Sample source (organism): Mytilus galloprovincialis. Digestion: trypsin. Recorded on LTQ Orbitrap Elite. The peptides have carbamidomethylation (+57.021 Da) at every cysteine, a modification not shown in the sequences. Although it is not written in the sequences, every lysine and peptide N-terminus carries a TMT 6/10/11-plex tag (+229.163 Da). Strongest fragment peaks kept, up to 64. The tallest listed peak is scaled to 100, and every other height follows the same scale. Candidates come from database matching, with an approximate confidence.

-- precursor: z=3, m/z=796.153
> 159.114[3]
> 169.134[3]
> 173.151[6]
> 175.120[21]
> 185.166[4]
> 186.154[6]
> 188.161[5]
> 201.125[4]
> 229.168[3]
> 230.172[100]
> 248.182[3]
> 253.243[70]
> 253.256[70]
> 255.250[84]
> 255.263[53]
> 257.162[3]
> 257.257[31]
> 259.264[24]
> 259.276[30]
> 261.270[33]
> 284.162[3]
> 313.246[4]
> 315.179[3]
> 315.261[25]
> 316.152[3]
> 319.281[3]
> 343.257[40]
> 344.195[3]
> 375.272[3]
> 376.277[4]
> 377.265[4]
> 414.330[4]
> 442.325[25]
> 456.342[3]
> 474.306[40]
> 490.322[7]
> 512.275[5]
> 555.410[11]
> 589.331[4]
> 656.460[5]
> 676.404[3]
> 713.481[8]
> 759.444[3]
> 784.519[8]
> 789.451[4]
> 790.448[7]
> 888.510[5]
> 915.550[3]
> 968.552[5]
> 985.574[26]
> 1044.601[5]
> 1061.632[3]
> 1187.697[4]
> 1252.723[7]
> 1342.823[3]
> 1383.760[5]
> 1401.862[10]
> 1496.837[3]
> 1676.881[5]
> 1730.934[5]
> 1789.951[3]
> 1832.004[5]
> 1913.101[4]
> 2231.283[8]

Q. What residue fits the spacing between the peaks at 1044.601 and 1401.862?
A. The gap equals 357.261 and corresponds to lysine (K) with a TMT 6/10/11-plex tag, which has a residue mass of 357.258.

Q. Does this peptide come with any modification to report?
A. No, there is none to report.

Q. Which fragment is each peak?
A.
m/z 175.120: y1 +R
m/z 474.306: y4 +LSV
m/z 589.331: y5 +D
m/z 789.451: y7 +SL
m/z 985.574: y9 +PV
m/z 1342.823: y10 +K
m/z 343.257: b1 +L
m/z 442.325: b2 +V
m/z 555.410: b3 +L
m/z 656.460: b4 +T
m/z 713.481: b5 +G
m/z 784.519: b6 +A
m/z 915.550: b7 +M
m/z 1044.601: b8 +E
m/z 1401.862: b9 +K
m/z 257.162: y2-NH3
m/z 344.195: y3-NH3
m/z 968.552: y9-NH3
m/z 315.261: a1
m/z 414.330: a2
m/z 284.162: internal-PVS
m/z 316.152: internal-SLD
m/z 512.275: internal-PVSLD
m/z 230.172: whole tag

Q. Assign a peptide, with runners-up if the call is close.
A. LVLTGAMEKPVSLDLSVR (confidence 90%)

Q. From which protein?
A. Vitellogenin domain-containing protein (MGAL_10B068583, A0A8B6DJL7), residues 985 to 1002.